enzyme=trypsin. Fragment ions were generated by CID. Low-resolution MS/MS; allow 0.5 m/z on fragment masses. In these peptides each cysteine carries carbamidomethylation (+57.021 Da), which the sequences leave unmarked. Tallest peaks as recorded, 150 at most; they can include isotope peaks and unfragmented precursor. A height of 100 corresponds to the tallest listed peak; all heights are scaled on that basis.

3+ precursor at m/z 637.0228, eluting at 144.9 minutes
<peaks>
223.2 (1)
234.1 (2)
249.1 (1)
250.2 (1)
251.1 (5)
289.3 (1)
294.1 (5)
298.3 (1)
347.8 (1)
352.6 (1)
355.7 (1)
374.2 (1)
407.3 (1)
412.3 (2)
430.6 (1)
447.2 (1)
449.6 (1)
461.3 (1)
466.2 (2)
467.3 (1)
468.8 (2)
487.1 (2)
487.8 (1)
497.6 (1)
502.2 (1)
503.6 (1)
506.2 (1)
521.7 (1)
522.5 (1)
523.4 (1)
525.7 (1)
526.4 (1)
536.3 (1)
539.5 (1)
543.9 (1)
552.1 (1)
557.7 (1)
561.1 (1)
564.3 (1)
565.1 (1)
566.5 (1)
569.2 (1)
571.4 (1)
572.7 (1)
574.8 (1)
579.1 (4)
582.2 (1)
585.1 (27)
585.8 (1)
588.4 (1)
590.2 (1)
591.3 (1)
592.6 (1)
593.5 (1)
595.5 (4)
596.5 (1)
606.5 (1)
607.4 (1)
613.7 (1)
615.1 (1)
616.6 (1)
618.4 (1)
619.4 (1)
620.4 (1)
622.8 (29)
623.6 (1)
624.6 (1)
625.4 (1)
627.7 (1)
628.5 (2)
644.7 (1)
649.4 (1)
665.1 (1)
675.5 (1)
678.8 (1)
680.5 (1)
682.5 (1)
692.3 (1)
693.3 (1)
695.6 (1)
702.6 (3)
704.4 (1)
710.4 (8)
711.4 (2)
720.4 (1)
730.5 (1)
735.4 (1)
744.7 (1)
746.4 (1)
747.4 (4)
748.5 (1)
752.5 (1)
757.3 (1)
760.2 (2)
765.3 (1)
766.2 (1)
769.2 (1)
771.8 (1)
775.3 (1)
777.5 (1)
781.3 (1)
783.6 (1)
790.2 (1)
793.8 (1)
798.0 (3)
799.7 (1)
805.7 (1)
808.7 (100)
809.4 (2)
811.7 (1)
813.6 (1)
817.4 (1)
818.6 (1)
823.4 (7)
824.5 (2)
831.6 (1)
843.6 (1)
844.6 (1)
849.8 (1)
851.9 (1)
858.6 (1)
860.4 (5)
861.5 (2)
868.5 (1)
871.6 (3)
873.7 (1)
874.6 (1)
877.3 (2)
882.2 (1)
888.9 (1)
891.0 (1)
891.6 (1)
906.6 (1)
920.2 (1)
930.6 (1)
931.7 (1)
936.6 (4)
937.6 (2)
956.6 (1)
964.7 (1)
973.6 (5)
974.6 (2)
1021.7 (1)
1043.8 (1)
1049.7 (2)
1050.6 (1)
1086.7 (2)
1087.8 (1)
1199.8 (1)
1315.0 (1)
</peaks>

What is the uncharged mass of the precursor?
Neutral mass = 3 × (m/z − 1.00728) = 1908.047 Da.

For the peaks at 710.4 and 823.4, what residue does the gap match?
The interval measures 113.0 and matches leucine or isoleucine (L/I), residue mass 113.1.

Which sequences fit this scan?
[Carbamyl]-IHPDQLLLLIDEYRK 0.85

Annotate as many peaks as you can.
{"466.2": "y3", "595.5": "y4", "710.4": "y5", "823.4": "y6", "412.3": "y6²⁺", "936.6": "y7", "1049.7": "y8", "702.6": "y11²⁺", "808.7": "y13²⁺", "585.1": "y14³⁺", "294.1": "b2", "747.4": "b6", "860.4": "b7", "973.6": "b8", "467.3": "y3 iso1", "596.5": "y4 iso1", "711.4": "y5 iso1", "748.5": "b6 iso1", "824.5": "y6 iso1", "861.5": "b7 iso1", "937.6": "y7 iso1", "974.6": "b8 iso1", "1050.6": "y8 iso1"}

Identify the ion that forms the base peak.
m/z 808.7 is labelled y13²⁺, which refers to the last 13 residues (PDQLLLLIDEYRK), charge 2+.

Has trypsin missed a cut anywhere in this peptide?
The number of missed sites is 1: after R14.

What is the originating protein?
GTPase Era (era, P42182), residues 129 to 143.